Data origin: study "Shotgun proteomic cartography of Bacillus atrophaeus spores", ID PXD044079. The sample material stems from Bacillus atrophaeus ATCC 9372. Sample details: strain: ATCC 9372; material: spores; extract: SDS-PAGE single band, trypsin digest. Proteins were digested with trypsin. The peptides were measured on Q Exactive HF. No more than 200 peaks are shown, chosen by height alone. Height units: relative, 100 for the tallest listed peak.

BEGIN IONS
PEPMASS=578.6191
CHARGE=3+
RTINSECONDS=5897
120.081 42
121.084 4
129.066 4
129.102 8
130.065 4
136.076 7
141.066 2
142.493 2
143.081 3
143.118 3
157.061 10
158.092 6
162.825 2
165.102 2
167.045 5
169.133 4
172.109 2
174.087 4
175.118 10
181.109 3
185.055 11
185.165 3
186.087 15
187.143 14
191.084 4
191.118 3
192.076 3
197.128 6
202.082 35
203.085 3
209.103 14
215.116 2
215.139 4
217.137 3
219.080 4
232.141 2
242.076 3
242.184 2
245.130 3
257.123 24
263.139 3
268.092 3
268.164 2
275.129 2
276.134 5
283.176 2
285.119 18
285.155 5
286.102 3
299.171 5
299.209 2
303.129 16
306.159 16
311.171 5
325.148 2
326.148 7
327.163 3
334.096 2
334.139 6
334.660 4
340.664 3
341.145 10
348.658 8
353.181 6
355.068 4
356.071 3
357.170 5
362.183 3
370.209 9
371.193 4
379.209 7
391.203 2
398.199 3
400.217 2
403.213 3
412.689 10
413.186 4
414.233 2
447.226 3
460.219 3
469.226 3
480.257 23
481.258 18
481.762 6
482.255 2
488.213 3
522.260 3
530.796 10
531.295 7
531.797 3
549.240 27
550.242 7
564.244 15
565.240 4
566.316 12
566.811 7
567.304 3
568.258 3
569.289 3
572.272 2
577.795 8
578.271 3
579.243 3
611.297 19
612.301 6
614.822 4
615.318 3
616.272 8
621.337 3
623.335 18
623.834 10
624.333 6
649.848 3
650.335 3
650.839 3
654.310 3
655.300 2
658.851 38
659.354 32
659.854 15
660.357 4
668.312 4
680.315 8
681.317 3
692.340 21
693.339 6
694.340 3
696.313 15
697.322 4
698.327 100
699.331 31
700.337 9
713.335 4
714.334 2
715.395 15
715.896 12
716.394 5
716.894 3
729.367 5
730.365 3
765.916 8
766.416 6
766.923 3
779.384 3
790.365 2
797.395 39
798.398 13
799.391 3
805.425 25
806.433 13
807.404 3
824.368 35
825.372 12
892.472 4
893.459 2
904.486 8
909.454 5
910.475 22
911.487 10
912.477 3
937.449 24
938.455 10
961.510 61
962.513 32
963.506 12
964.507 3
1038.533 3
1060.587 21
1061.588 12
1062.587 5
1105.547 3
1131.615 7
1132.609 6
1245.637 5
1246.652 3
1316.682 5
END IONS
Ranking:
1) AHPDQFQLVSMTFGR [firm]
Modifications: none
Chemical formula: C77H116N22O22S
Theoretical neutral mass: 1732.8355 Da
Precursor mass error: -0.0 ppm
Intensity explained: 40%
Bonds covered: 12 of 14
Protein match: 1-deoxy-D-xylulose 5-phosphate reductoisomerase (dxr, A0ABM5LWK5)
Protein positions: 23-37
Protein's organism: Bacillus atrophaeus
Precursor neutral mass: 1732.835 Da
Annotated peaks:
120.081  immonium F
121.084  immonium F 13C
158.092  y1-17
175.118  y1
181.109  a2
191.084  internal SM-28
209.103  b2
215.116  y2-17
219.080  internal SM
232.141  y2
275.129  b5^2
276.134  internal QF
306.159  b3
340.664  y6-18^2
341.145  internal PDQ
348.658  b6^2
362.183  y3-17
379.209  y3
412.689  b7^2
447.226  y8-17^2
460.219  b8-18^2
469.226  b8^2
480.257  y4
488.213  internal PDQF
549.240  b5
550.242  b5 13C
611.297  y5
612.301  y5 13C
616.272  internal PDQFQ
668.312  a6
680.315  y6-18
681.317  y6-18 13C
696.313  b6
697.322  b6 13C
698.327  y6
699.331  y6 13C
700.337  y6 13C2
779.384  y7-18
797.395  y7
798.398  y7 13C
824.368  b7
825.372  b7 13C
892.472  y8-18
893.459  y8-17
909.454  a8
910.475  y8
937.449  b8
938.455  b8 13C
1038.533  y9
1105.547  b10-18
Likely also present: SNTLANAVGVLKEEMR (3+), giving b2 202.082, b3 303.129, y4 564.244, y5 692.340, y6 805.425, y7 904.486, y8 961.510, y9 1060.587, y10 1131.615